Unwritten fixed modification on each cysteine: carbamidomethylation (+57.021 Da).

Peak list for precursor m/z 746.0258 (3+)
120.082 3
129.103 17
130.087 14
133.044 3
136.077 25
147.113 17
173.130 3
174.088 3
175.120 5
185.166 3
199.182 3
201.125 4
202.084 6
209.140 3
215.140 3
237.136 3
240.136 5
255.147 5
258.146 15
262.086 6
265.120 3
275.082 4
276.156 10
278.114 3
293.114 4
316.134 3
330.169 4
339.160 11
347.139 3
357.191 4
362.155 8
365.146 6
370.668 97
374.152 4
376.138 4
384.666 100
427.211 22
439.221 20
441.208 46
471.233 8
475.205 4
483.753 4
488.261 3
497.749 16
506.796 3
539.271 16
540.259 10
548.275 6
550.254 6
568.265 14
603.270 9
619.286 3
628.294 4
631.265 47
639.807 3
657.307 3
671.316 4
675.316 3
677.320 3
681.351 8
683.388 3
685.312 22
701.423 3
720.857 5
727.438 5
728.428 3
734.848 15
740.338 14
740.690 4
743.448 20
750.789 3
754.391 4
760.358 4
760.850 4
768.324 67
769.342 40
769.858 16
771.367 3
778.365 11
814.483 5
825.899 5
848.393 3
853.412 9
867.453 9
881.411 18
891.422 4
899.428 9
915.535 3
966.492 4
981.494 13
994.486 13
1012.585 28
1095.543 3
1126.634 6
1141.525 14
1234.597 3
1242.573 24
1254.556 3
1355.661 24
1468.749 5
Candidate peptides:
#1 RAENCHILTCNVSLEYEK (very strong, 99%)
Theoretical neutral mass: 2235.0412 Da; Bond coverage: 15 of 17; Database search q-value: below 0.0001
Labelled peaks:
y(1) 147.113
y(2) 276.156
y(3) 439.221
y(4) 568.265
y(5) 681.351
y(7) 867.453
y(8) 981.494
y(9) 1141.525
y(10) 1242.573
y(11) 1355.661
y(12) 1468.749
b(3) 357.191
b(4) 471.233
b(5) 631.265
b(5)^2 316.134
b(6) 768.324
b(6)^2 384.666
b(7) 881.411
b(7)^2 441.208
b(8) 994.486
b(8)^2 497.749
b(9) 1095.543
b(9)^2 548.275
b(10)^2 628.294
b(11)^2 685.312
b(12)^2 734.848
b(13)^2 778.365
b(15)^2 899.428
y(1)-18 129.103
y(1)-17 130.087
y(2)-18 258.146
y(4)-18 550.254
b(9)-18^2 539.271
b(10)-18^2 619.286
b(14)-18^2 825.899
a(5) 603.270
a(7) 853.412
SL-28 internal 173.130
SL internal 201.125
LT internal 215.140
TC internal 262.086
EY-28 internal 265.120
NC internal 275.082
EY internal 293.114
SLE internal 330.169
CNV internal 374.152
immonium C(cam) 133.044
immonium Y 136.077

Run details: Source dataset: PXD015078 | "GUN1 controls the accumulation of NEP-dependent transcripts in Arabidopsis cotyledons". Taxonomy: Arabidopsis thaliana. Sample details: strain: Col-0; genotype: wild type; material: seedlings (cotyledons); treatment: lincomycin; time: 6 days after sowing; extract: soluble protein fraction. The peptides result from digestion with trypsin. Mass spectrometer: Q Exactive.